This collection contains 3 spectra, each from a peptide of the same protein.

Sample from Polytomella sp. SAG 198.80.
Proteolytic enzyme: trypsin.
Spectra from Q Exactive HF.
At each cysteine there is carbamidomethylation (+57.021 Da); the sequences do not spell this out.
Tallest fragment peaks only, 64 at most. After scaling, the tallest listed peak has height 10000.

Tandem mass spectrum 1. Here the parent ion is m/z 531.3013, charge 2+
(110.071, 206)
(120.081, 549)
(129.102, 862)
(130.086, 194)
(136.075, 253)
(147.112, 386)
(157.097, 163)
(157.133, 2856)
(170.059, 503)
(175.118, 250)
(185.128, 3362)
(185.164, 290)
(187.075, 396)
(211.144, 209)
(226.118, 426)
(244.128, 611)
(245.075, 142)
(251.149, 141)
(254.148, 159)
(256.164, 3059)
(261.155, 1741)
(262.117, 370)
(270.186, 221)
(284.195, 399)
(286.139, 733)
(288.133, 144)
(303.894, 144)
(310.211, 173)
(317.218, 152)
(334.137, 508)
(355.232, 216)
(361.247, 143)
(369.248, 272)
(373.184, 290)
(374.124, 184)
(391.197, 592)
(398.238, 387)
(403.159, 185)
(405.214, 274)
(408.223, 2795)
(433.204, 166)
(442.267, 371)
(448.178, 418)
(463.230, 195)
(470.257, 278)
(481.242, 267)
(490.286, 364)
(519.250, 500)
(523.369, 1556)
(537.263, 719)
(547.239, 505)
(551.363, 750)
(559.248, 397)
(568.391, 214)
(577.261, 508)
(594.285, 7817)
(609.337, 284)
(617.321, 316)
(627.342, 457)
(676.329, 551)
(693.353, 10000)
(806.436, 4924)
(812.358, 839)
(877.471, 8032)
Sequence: ALALVGEFNK
Posterior probability: 99%
Close rivals: none
Assigned peaks:
(110.071, 206) [?]
(120.081, 549) [Imm-F]
(129.102, 862) [y1-H2O]
(130.086, 194) [y1-NH3]
(136.075, 253) [?]
(147.112, 386) [y1]
(157.097, 163) [internal VG]
(157.133, 2856) [a2]
(170.059, 503) [?]
(175.118, 250) [?]
(185.128, 3362) [b2]
(185.164, 290) [?]
(187.075, 396) [?]
(211.144, 209) [?]
(226.118, 426) [?]
(244.128, 611) [y2-NH3]
(245.075, 142) [?]
(251.149, 141) [?]
(254.148, 159) [?]
(256.164, 3059) [b3]
(261.155, 1741) [y2]
(262.117, 370) [internal FN]
(270.186, 221) [?]
(284.195, 399) [internal ALV]
(286.139, 733) [internal VGE]
(288.133, 144) [?]
(303.894, 144) [?]
(310.211, 173) [?]
(317.218, 152) [?]
(334.137, 508) [internal GEF]
(355.232, 216) [?]
(361.247, 143) [?]
(369.248, 272) [b4]
(373.184, 290) [?]
(374.124, 184) [?]
(391.197, 592) [y3-NH3]
(398.238, 387) [?]
(403.159, 185) [?]
(405.214, 274) [?]
(408.223, 2795) [y3]
(433.204, 166) [internal VGEF]
(442.267, 371) [?]
(448.178, 418) [internal GEFN]
(463.230, 195) [?]
(470.257, 278) [?]
(481.242, 267) [?]
(490.286, 364) [?]
(519.250, 500) [y4-H2O]
(523.369, 1556) [?]
(537.263, 719) [y4]
(547.239, 505) [?]
(551.363, 750) [?]
(559.248, 397) [?]
(568.391, 214) [?]
(577.261, 508) [y5-NH3]
(594.285, 7817) [y5]
(609.337, 284) [?]
(617.321, 316) [?]
(627.342, 457) [?]
(676.329, 551) [y6-NH3]
(693.353, 10000) [y6]
(806.436, 4924) [y7]
(812.358, 839) [?]
(877.471, 8032) [y8]

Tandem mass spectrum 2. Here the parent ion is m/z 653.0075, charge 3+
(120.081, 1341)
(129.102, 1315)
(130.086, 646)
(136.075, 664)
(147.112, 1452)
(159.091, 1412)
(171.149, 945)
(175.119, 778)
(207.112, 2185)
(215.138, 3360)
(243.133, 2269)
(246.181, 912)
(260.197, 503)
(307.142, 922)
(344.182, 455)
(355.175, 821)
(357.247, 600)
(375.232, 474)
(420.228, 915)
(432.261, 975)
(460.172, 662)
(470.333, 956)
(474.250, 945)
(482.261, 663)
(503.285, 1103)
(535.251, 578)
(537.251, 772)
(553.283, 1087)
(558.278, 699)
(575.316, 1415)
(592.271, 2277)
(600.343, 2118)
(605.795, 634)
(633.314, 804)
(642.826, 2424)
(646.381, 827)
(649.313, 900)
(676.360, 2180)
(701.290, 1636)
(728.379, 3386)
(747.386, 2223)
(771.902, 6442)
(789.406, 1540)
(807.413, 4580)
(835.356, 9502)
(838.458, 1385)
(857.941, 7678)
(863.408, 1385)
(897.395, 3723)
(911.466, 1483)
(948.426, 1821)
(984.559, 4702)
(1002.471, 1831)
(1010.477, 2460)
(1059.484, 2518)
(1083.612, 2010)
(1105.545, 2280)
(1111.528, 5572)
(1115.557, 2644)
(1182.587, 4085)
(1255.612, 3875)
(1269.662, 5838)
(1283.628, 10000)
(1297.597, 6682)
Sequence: LETASGEWVDRIPAWVK
Posterior probability: 99%
Close rivals: none
Assigned peaks:
(120.081, 1341) [?]
(129.102, 1315) [y1-H2O]
(130.086, 646) [y1-NH3]
(136.075, 664) [?]
(147.112, 1452) [y1]
(159.091, 1412) [Imm-W]
(171.149, 945) [?]
(175.119, 778) [?]
(207.112, 2185) [?]
(215.138, 3360) [a2]
(243.133, 2269) [b2]
(246.181, 912) [y2]
(260.197, 503) [?]
(307.142, 922) [?]
(344.182, 455) [b3]
(355.175, 821) [internal PAW]
(357.247, 600) [?]
(375.232, 474) [?]
(420.228, 915) [?]
(432.261, 975) [y3]
(460.172, 662) [?]
(470.333, 956) [?]
(474.250, 945) [?]
(482.261, 663) [?]
(503.285, 1103) [?]
(535.251, 578) [?]
(537.251, 772) [?]
(553.283, 1087) [?]
(558.278, 699) [?]
(575.316, 1415) [?]
(592.271, 2277) [?]
(600.343, 2118) [y5]
(605.795, 634) [?]
(633.314, 804) [?]
(642.826, 2424) [?]
(646.381, 827) [?]
(649.313, 900) [?]
(676.360, 2180) [?]
(701.290, 1636) [?]
(728.379, 3386) [y12^2+]
(747.386, 2223) [?]
(771.902, 6442) [y13^2+]
(789.406, 1540) [?]
(807.413, 4580) [y14^2+]
(835.356, 9502) [?]
(838.458, 1385) [?]
(857.941, 7678) [y15^2+]
(863.408, 1385) [?]
(897.395, 3723) [?]
(911.466, 1483) [?]
(948.426, 1821) [?]
(984.559, 4702) [y8]
(1002.471, 1831) [?]
(1010.477, 2460) [?]
(1059.484, 2518) [?]
(1083.612, 2010) [y9]
(1105.545, 2280) [?]
(1111.528, 5572) [?]
(1115.557, 2644) [?]
(1182.587, 4085) [?]
(1255.612, 3875) [?]
(1269.662, 5838) [?]
(1283.628, 10000) [?]
(1297.597, 6682) [?]

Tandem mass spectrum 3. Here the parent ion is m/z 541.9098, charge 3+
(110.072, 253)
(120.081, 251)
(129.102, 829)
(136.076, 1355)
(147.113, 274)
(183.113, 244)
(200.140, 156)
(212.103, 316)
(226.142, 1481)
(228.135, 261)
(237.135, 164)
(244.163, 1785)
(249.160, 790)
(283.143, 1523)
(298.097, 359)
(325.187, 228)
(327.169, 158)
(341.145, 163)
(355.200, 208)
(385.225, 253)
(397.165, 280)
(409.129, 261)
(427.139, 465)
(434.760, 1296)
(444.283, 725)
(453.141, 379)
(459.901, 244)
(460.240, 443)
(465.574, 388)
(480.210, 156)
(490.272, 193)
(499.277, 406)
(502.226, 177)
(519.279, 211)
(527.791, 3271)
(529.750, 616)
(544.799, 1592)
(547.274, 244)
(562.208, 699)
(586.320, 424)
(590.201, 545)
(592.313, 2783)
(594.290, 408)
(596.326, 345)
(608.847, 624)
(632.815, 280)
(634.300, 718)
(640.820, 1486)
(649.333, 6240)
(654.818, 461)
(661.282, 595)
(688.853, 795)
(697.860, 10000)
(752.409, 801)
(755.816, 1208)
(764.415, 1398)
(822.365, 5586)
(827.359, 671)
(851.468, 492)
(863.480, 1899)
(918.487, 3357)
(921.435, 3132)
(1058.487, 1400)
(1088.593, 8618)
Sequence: IYECHVGMSSSEPK
Posterior probability: 99%
Close rivals: none
Assigned peaks:
(110.072, 253) [Imm-H]
(120.081, 251) [?]
(129.102, 829) [y1-H2O]
(136.076, 1355) [Imm-Y]
(147.113, 274) [y1]
(183.113, 244) [?]
(200.140, 156) [?]
(212.103, 316) [?]
(226.142, 1481) [?]
(228.135, 261) [?]
(237.135, 164) [?]
(244.163, 1785) [y2]
(249.160, 790) [a2]
(283.143, 1523) [?]
(298.097, 359) [?]
(325.187, 228) [?]
(327.169, 158) [?]
(341.145, 163) [?]
(355.200, 208) [y3-H2O]
(385.225, 253) [?]
(397.165, 280) [internal CHV]
(409.129, 261) [internal ECH-H2O]
(427.139, 465) [internal ECH]
(434.760, 1296) [?]
(444.283, 725) [?]
(453.141, 379) [internal YEC]
(459.901, 244) [?]
(460.240, 443) [y4]
(465.574, 388) [?]
(480.210, 156) [?]
(490.272, 193) [?]
(499.277, 406) [?]
(502.226, 177) [?]
(519.279, 211) [?]
(527.791, 3271) [?]
(529.750, 616) [y10^2+]
(544.799, 1592) [?]
(547.274, 244) [y5]
(562.208, 699) [?]
(586.320, 424) [?]
(590.201, 545) [internal YECH]
(592.313, 2783) [?]
(594.290, 408) [?]
(596.326, 345) [?]
(608.847, 624) [?]
(632.815, 280) [?]
(634.300, 718) [y6]
(640.820, 1486) [?]
(649.333, 6240) [?]
(654.818, 461) [?]
(661.282, 595) [?]
(688.853, 795) [?]
(697.860, 10000) [?]
(752.409, 801) [?]
(755.816, 1208) [y13^2+]
(764.415, 1398) [?]
(822.365, 5586) [y8]
(827.359, 671) [?]
(851.468, 492) [?]
(863.480, 1899) [?]
(918.487, 3357) [?]
(921.435, 3132) [y9]
(1058.487, 1400) [y10]
(1088.593, 8618) [?]

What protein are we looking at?
1,4-alpha-glucan branching enzyme (PPAR00522_LOCUS14959, A0A7S0YKA0, Polytomella parva).

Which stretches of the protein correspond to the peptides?
ALALVGEFNK (255-264), LETASGEWVDRIPAWVK (304-320), IYECHVGMSSSEPK (368-381).

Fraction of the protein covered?
A total of 41 of 911 residues (5%).